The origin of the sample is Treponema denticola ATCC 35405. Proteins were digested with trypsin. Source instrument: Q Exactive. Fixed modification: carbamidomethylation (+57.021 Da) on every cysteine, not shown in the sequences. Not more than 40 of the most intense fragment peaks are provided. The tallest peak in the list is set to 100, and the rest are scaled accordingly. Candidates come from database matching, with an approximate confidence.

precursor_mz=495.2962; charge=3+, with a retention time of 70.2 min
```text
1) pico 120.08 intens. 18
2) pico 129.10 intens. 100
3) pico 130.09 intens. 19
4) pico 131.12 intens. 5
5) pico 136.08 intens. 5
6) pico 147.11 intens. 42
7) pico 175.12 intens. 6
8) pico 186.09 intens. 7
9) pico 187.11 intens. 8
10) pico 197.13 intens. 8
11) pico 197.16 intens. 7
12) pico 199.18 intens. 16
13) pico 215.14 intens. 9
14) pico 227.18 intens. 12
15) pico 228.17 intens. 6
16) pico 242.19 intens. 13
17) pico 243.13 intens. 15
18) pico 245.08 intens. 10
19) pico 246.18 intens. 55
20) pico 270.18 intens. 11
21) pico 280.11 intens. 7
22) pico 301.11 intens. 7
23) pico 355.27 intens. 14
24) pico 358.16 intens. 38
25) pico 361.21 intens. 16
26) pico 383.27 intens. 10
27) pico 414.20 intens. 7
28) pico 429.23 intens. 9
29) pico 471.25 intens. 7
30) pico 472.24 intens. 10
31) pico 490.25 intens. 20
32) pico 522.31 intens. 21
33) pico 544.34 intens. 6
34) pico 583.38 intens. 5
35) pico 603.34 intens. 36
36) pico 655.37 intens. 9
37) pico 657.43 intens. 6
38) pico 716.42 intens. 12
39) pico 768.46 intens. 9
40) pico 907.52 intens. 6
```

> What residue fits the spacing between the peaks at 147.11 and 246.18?
Spacing 99.07 -> valine (V), residue mass 99.07.

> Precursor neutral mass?
1482.867 Da [(m/z − 1.00728) × 3].

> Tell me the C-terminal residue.
K (lysine).

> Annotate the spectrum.
147.11 (y1); 246.18 (y2); 361.21 (y3); 490.25 (y4); 603.34 (y5); 716.42 (y6); 242.19 (b2); 355.27 (b3); 583.38 (b5); 768.46 (b7); 129.10 (y1-H2O); 130.09 (y1-NH3); 228.17 (y2-H2O); 472.24 (y4-H2O); 301.11 (int(DGQ)); 358.16 (int(LED)); 414.20 (int(LDGQ)); 471.25 (int(ILED))

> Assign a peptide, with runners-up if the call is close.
{"IKILDGQILEDVK": 0.99}

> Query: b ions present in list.
b2, b3, b5 and b7.

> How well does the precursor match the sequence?
The theoretical value, m/z 495.2959, yields a relative error of +0.7 ppm.

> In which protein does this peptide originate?
ABC transporter, ATP-binding protein (TDE_1852, Q73LL0), residues 235 to 247.